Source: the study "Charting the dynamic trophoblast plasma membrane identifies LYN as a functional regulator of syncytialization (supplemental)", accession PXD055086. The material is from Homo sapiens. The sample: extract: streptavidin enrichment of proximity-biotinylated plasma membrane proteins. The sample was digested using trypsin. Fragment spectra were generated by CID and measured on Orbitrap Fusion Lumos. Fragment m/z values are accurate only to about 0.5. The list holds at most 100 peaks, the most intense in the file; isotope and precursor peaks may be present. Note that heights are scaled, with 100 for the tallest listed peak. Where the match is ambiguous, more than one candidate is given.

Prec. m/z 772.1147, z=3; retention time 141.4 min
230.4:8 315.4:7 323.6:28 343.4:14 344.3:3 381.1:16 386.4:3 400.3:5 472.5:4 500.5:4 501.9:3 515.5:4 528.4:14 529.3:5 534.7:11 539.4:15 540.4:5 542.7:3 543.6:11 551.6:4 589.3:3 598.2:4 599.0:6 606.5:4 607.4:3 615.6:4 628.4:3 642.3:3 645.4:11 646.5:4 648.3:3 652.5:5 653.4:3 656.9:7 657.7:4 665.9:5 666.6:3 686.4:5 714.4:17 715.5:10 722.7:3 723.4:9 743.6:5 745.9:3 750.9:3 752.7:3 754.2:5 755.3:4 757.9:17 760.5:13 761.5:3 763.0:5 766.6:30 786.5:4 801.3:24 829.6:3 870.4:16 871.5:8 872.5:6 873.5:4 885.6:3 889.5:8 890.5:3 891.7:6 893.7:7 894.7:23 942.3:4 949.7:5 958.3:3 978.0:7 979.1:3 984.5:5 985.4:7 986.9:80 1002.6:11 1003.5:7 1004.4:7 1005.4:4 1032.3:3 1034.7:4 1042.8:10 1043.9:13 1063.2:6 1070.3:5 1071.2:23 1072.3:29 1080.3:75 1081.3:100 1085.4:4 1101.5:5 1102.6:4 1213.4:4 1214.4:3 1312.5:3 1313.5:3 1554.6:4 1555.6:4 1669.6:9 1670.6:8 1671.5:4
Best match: [+229.1629]-IGQWGVNTQVLEDIK[+229.1629]R
Reliability: 0.99
PTMs: a TMT 6/10/11-plex tag on the N-terminus and a TMT 6/10/11-plex tag on K15
Formula: C98[13C]8H174N26[15N]2O29
Calculated mass: 2313.3211 Da
Backbone bonds with an ion: 11 of 15
Species: Homo sapiens
Precursor neutral mass: 2313.322 Da
Annotated peaks:
ion	m/z
y(15) 2+	986.9
y(3) 2+	323.6
y(12) 2+	801.3
b(4)	714.4
b(6)	870.4
b(3)	528.4
b(1)	343.4
y(4)	760.5
b(8) 2+	543.6
y(6)	1002.6
y(3)	645.4
b(4) iso1	715.5
y(5)	889.5
y(6) iso1	1003.5
b(7)	984.5
b(2)	400.3
a(4)	686.4
y(9) 2+	665.9
b(3) iso1	529.3
y(8) 2+	615.6
y(3) iso1	646.5
y(4) iso1	761.5
y(3)-NH3	628.4
y(5) iso1	890.5